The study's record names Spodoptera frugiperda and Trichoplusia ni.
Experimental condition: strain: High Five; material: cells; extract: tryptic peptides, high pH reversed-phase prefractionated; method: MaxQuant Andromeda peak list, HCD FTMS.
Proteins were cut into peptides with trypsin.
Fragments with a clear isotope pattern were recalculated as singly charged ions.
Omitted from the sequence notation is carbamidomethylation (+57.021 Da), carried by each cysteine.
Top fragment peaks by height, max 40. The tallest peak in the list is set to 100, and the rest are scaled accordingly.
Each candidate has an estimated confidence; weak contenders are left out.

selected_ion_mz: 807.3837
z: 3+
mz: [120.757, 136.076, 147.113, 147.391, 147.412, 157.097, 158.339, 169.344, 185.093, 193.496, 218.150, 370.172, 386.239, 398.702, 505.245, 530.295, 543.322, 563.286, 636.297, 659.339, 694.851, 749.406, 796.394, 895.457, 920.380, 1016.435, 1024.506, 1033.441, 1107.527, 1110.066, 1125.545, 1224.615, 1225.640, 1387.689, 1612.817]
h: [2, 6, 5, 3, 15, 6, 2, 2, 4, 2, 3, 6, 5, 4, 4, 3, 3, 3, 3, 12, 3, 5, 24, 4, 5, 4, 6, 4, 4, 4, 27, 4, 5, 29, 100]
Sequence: SPQGYTDNGIYVTEVHEGSPAAK
Confidence in the match: firm
Modifications: none
Calculated monoisotopic mass: 2419.1292 Da
Bonds covered: 14 of 22
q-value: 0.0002
Protein: SFRICE_004963 (LOC118272989, A0A2H1V0G1)
Protein positions: 54-76
Protein's organism: Spodoptera frugiperda
Observed mass: 2419.129 Da
Residues the ladder does not order: S1-P2, Q3-G4, Y5-G9, G18-S19, P20-A21
Ions assigned:
  136.076 imm. Y
  147.113 y1
  157.097 a2
  185.093 b2
  218.150 y2
  370.172 b4
  386.239 y4
  398.702 y8^2
  530.295 y6
  563.286 y11^2
  659.339 y7
  796.394 y8
  895.457 y9
  920.380 b9
  1016.435 b10-NH3
  1024.506 y10
  1033.441 b10
  1107.527 y11-H2O
  1125.545 y11
  1224.615 y12
  1387.689 y13